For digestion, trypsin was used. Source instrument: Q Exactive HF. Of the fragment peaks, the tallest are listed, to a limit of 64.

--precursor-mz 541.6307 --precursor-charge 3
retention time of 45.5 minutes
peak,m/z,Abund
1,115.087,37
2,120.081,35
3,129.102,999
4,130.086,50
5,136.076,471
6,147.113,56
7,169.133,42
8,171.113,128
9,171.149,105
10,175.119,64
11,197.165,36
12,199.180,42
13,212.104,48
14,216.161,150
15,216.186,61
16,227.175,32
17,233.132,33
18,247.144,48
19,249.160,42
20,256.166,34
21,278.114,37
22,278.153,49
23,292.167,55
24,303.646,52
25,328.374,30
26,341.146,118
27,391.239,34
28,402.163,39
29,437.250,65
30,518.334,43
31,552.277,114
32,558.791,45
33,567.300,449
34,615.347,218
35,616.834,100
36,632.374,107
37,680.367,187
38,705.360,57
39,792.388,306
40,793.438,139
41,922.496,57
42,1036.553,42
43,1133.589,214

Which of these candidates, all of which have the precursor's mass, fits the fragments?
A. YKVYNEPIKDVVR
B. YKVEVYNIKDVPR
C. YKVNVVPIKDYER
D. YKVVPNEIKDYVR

D - YKVVPNEIKDYVR. Ion types: b and y; matched: 4 for A, 4 for B, 4 for C and 11 for D.

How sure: probable
Peak labels: 175.119: y1, 437.250: y3, 552.277: y4, 680.367: y5, 922.496: y7, 1036.553: y8, 1133.589: y9, 567.300: y9^2+, 616.834: y10^2+, 292.167: b2, 391.239: b3, 558.791: y9-NH3^2+, 341.146: internal PNE, 136.076: immonium Y